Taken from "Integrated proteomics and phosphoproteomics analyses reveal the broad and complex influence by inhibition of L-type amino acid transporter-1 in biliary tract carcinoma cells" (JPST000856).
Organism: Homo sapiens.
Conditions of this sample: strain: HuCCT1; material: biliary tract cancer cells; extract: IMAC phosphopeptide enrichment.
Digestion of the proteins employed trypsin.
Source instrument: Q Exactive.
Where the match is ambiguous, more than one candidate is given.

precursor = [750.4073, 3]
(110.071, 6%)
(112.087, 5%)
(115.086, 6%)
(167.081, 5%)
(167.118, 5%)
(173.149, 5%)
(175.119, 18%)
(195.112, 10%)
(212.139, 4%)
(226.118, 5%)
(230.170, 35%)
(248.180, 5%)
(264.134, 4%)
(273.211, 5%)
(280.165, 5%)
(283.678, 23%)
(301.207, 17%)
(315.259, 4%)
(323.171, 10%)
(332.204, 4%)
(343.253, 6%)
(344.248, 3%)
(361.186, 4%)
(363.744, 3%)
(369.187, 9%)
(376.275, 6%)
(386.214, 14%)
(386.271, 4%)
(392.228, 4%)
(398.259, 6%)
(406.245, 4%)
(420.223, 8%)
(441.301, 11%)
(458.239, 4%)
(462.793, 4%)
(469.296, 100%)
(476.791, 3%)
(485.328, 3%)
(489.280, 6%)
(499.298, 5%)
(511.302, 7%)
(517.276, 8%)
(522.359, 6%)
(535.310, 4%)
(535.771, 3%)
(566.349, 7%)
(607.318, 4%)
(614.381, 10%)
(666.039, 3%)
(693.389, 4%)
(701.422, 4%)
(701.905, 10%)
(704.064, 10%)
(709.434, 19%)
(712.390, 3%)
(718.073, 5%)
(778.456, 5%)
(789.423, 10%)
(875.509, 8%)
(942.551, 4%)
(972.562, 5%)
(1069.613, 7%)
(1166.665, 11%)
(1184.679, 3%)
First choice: [TMT6plex]-APAPPPPQPPPPS[Phospho]PLIPNR
Assignment confidence: near certain, 99%
Close rivals: nothing close
PTMs: a TMT 6/10/11-plex tag on the N-terminus and phosphorylation on S13
Chemical formula: C99[13C]4H163N25[15N]O28P
Theoretical neutral mass: 2248.1972 Da
Mass error: +1.3 ppm
Explained intensity: 62%
Cleavages seen: 9 of 18
Measured neutral mass: 2248.200 Da
Order not fixed by the main ion series: P5-P10, P11-S13, P14-L15, P17-N18
Ion assignments:
- 469.296: b3
- 230.170: whole tag
- 709.434: y6
- 175.119: y1
- 301.207: b1
- 386.214: y3
- 441.301: a3
- 1166.665: y11-H3PO4
- 323.171: int PPQ
- 195.112: int PP
- 369.187: y3-NH3
- 875.509: y8-H3PO4
- 517.276: int PPPPQ
- 420.223: int PPPQ
- 1069.613: y10-H3PO4
- 566.349: b4
- 398.259: b2
- 273.211: a1
- 167.118: int PP-CO
- 778.456: y7-H3PO4
- 499.298: y4
- 112.087: immonium R-NH3
- 226.118: int PQ
- 972.562: y9-H3PO4
- 535.310: y10-H3PO4++
- 535.771: y9++